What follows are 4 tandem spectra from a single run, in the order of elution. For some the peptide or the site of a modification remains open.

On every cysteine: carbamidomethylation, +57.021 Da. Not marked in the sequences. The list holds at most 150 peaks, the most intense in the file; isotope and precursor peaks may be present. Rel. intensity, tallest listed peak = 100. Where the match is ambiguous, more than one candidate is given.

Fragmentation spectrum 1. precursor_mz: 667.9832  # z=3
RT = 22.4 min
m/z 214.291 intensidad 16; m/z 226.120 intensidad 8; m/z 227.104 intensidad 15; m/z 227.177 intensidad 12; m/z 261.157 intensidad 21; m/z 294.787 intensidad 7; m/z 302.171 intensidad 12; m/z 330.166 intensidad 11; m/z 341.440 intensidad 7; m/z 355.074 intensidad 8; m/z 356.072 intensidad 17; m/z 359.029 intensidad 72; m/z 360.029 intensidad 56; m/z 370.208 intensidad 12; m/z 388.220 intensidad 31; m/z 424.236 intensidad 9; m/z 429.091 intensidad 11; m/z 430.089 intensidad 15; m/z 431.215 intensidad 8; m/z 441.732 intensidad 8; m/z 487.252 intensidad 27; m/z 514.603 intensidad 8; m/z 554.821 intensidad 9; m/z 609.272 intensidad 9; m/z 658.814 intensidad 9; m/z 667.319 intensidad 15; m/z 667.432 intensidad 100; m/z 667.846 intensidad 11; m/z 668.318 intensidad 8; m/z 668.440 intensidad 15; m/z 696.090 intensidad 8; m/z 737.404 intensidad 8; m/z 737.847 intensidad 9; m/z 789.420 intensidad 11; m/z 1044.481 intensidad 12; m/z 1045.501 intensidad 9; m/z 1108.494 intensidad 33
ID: K[Lactyl]ETKPEPM[Oxidation]EEDLPENK, probability 0.40; alternatively anything else, probability 0.60
Explained peaks: 261.157 [y2 +NK], 487.252 [y4 +PE], 609.272 [y10(2+)], 330.166 [b2 +K[Lactyl]E], 431.215 [b3 +T], 441.732 [b7(2+)], 302.171 [a2]

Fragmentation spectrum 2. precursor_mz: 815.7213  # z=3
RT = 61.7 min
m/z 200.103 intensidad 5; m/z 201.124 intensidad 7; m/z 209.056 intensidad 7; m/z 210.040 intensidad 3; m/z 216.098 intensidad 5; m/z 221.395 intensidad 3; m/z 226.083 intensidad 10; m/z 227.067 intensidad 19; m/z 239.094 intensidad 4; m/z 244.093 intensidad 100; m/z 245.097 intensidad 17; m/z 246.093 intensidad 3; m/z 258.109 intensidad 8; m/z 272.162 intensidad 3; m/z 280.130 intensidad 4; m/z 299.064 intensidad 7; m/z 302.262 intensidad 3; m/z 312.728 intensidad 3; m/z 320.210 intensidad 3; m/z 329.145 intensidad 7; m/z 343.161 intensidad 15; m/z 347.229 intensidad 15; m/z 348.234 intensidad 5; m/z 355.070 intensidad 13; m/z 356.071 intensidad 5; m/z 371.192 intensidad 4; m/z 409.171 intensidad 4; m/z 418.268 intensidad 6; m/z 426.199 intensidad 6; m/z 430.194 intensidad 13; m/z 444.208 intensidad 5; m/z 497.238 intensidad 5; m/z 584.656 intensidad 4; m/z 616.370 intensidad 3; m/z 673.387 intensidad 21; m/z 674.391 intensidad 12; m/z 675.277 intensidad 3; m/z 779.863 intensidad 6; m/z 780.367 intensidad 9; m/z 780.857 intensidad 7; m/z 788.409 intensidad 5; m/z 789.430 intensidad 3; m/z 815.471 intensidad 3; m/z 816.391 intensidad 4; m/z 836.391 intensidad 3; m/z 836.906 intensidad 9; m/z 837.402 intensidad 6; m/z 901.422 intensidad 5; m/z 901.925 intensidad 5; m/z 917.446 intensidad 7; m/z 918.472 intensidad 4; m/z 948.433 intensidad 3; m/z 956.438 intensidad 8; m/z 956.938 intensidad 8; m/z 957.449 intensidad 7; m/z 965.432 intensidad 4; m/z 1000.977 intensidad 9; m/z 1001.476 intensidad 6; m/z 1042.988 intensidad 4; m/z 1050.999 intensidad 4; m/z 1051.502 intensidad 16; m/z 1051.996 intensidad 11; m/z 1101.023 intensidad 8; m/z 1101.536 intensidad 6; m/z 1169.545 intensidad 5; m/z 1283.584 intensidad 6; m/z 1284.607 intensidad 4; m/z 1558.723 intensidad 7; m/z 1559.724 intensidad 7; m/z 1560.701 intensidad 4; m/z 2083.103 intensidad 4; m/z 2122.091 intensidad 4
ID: DQVTAQEIFQDNHEDGPTAK[Lactyl]K via the M+2 peak, probability 0.60; alternatively DQVTAQ[Deamidated]EIFQDNHEDGPTAK[Lactyl]K via the M+1 peak, probability 0.10; alternatively anything else, probability 0.30
Explained peaks (top candidate): 347.229 [y2 +K[Lactyl]K], 418.268 [y3 +A], 616.370 [y5 +PT], 673.387 [y6 +G], 788.409 [y7 +D], 917.446 [y8 +E], 1283.584 [y11 +DNH], 1558.723 [y13 +FQ], 779.863 [y13(2+)], 836.391 [y14(2+) +I], 1050.999 [y18(2+)], 244.093 [b2 +DQ], 343.161 [b3 +V], 444.208 [b4 +T], 201.124 [y3-NH3(2+)], 956.438 [y16-NH3(2+)], 226.083 [b2-H2O], 227.067 [b2-NH3], 426.199 [b4-H2O], 497.238 [b5-H2O], 216.098 [a2], 200.103 [int AQ], 258.109 [int QE], 272.162 [int AK[Lactyl]], 329.145 [int AQE], 371.192 [int QEI], 430.194 [int TAQE], 245.097 [b2+i], 348.234 [y2+i], 674.391 [y6+i], 780.367 [y13(2+)+i], 956.938 [y16-NH3(2+)+i], 1051.502 [y18(2+)+i], 1051.996 [y18(2+)+2i], 1559.724 [y13+i]

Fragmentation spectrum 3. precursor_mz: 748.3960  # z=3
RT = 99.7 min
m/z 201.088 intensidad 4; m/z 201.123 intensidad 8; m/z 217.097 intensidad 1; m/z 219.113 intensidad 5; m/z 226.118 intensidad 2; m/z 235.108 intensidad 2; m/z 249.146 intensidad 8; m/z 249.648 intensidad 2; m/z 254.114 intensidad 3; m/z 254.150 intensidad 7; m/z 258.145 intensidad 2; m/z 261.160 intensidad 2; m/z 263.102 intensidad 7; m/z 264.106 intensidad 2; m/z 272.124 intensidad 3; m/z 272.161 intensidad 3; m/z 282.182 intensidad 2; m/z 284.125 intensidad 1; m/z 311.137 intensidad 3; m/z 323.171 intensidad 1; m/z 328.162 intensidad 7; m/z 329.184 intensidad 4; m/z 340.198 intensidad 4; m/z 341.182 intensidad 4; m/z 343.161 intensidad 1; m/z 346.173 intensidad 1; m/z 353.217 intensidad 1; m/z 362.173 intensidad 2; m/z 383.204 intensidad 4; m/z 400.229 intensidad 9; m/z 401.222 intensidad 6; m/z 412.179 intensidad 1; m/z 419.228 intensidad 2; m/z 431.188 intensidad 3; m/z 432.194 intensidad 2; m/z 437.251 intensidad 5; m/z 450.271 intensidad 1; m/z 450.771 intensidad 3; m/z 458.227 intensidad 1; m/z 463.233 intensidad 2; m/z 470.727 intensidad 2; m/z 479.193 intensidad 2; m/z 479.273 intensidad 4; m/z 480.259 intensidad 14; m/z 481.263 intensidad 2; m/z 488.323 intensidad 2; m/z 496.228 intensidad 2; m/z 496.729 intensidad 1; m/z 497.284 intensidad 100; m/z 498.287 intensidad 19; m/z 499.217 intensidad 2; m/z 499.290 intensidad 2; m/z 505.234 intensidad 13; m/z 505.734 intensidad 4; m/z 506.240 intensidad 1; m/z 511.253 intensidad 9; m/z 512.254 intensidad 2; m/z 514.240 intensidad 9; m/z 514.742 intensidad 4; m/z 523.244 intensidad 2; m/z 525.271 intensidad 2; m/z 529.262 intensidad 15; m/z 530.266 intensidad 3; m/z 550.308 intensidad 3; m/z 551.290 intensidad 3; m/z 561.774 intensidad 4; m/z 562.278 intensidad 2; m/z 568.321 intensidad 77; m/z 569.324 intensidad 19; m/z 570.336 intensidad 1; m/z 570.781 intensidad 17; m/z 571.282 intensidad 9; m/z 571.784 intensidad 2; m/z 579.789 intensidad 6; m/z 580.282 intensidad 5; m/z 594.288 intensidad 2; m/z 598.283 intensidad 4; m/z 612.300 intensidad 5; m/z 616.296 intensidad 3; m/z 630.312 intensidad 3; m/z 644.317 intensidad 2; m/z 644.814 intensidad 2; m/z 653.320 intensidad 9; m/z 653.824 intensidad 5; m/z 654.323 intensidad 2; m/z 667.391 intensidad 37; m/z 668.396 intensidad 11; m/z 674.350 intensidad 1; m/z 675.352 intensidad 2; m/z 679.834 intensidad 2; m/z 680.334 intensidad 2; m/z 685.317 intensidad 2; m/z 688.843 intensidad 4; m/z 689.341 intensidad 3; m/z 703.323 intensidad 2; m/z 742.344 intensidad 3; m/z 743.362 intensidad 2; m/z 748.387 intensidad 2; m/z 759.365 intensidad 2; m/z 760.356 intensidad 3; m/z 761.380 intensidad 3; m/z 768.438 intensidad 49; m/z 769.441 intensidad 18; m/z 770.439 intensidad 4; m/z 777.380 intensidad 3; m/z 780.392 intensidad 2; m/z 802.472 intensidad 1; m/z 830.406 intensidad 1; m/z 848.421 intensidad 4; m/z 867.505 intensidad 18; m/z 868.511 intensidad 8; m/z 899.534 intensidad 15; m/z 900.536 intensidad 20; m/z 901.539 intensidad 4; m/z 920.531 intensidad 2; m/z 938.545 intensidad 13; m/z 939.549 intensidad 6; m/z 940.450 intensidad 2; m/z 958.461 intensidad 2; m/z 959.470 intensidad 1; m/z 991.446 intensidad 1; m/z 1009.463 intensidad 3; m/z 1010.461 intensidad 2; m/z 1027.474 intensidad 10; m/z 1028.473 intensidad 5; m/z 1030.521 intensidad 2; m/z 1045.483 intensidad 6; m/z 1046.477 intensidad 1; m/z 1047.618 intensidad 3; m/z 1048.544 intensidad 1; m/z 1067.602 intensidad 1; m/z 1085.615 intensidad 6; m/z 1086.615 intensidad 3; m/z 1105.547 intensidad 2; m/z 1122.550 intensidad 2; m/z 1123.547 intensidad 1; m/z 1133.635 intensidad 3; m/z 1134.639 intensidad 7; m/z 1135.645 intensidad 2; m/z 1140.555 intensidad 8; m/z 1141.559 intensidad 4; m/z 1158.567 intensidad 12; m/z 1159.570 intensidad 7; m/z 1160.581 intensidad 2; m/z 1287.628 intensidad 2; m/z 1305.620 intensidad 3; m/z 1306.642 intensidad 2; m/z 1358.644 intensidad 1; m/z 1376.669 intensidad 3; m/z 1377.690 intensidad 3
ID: EAAGK[Lactyl]SSGPTSLFAVTVAPPGAR, probability 0.70; alternatively anything else, probability 0.30
Explained peaks: 400.229 [y4], 497.284 [y5 +P], 249.146 [y5(2+)], 568.321 [y6 +A], 667.391 [y7 +V], 768.438 [y8 +T], 867.505 [y9 +V], 938.545 [y10 +A], 1085.615 [y11 +F], 201.088 [b2 +EA], 272.124 [b3 +A], 529.262 [b5 +GK[Lactyl]], 616.296 [b6 +S], 703.323 [b7 +S], 760.356 [b8 +G], 1045.483 [b11 +PTS], 523.244 [b11(2+)], 1158.567 [b12 +L], 579.789 [b12(2+)], 653.320 [b13(2+) +F], 1376.669 [b14 +A], 688.843 [b14(2+)], 383.204 [y4-NH3], 480.259 [y5-NH3], 551.290 [y6-NH3], 920.531 [y10-H2O], 1067.602 [y11-H2O], 254.114 [b3-H2O], 311.137 [b4-H2O], 511.253 [b5-H2O], 598.283 [b6-H2O], 685.317 [b7-H2O], 343.161 [b7-H2O(2+)], 742.344 [b8-H2O], 470.727 [b10-H2O(2+)], 1027.474 [b11-H2O], 514.240 [b11-H2O(2+)], 1140.555 [b12-H2O], 570.781 [b12-H2O(2+)], 1287.628 [b13-H2O], 644.317 [b13-H2O(2+)], 679.834 [b14-H2O(2+)], 680.334 [b14-NH3(2+)], 780.392 [b16-NH3(2+)], 201.123 [int SL], 219.113 [int FA], 226.118 [int PGA], 254.150 [int AVT-H2O], 258.145 [int GK[Lactyl]], 261.160 [int LF], 272.161 [int AVT], 323.171 [int APPG], 329.184 [int AGK[Lactyl]], 419.228 [int SLFA], 249.648 [y5(2+)+i], 481.263 [y5-NH3+i], 498.287 [y5+i], 499.290 [y5+2i], 512.254 [b5-H2O+i], 514.742 [b11-H2O(2+)+i], 530.266 [b5+i], 569.324 [y6+i], 571.282 [b12-H2O(2+)+i], 571.784 [b12-H2O(2+)+2i], 644.814 [b13-H2O(2+)+i], 653.824 [b13(2+)+i], 654.323 [b13(2+)+2i], 668.396 [y7+i], 689.341 [b14(2+)+i], 769.441 [y8+i], 770.439 [y8+2i], 868.511 [y9+i], 939.549 [y10+i], 1028.473 [b11-H2O+i], 1046.477 [b11+i], 1086.615 [y11+i], 1141.559 [b12-H2O+i], 1159.570 [b12+i], 1160.581 [b12+2i]

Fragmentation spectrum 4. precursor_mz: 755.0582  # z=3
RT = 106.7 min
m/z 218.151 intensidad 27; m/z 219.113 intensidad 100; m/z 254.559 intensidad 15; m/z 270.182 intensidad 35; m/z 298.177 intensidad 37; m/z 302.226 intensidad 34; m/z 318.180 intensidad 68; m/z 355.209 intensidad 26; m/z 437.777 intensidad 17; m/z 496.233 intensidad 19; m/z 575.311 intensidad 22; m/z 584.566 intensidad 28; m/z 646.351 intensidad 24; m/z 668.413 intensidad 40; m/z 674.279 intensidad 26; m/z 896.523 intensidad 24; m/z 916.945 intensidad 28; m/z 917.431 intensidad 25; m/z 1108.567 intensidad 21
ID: FAVLPK[Lactyl]CTDFDDISLLHAK via the M+1 peak, probability 0.40; alternatively anything else, probability 0.60
Explained peaks: 218.151 [y2 +AK], 355.209 [y3 +H], 668.413 [y6 +SLL], 896.523 [y8 +DI], 219.113 [b2 +FA], 318.180 [b3 +V], 270.182 [int PK[Lactyl]-CO], 298.177 [int PK[Lactyl]], 674.279 [int PK[Lactyl]CTD]

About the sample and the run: The sample comes from Homo sapiens. Recorded for this sample: strain: HepG2; material: cells; health: hepatoblastoma; genotype: SIRT1 knockout; extract: lysine lactylation peptide enrichment (pan anti-Kla). Proteins were digested with trypsin. Acquisition details: instrument Q Exactive HF, fragmentation HCD.